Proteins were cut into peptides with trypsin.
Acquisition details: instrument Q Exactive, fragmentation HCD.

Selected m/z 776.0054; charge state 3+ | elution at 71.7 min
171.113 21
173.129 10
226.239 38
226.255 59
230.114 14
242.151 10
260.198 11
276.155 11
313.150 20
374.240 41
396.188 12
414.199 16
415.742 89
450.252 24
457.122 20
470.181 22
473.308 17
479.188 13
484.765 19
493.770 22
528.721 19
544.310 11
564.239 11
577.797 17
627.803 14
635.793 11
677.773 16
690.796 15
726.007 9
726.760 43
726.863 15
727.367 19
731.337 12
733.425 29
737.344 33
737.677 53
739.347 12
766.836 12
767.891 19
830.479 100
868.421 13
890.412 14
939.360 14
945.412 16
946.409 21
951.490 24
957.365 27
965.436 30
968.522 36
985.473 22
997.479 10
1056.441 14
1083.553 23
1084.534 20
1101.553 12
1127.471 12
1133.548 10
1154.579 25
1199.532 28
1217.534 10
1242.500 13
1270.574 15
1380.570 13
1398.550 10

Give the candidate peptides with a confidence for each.
AASTTGM[Oxidation]SSM[Oxidation]VADSS[Phospho]PPYVNLK (99%)

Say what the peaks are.
- 230.114: b3
- 260.198: y2
- 313.150: b4-H2O
- 374.240: y3
- 414.199: b5-H2O
- 415.742: y7²⁺
- 450.252: y8-H3PO4²⁺
- 473.308: y4
- 493.770: y9-H3PO4²⁺
- 635.793: y11²⁺
- 733.425: y6
- 830.479: y7
- 939.360: b10-H2O
- 957.365: b10
- 997.479: y8
- 1056.441: b11
- 1101.553: y10-H3PO4
- 1127.471: b12
- 1199.532: y10
- 1242.500: b13
- 1270.574: y11
- 1398.550: b15-H3PO4

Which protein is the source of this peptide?
(thale cress) hypothetical protein (AT9943_LOCUS10863, A0A7G2EK67), residues 435 to 456 (other genes whose proteins hold it: 2).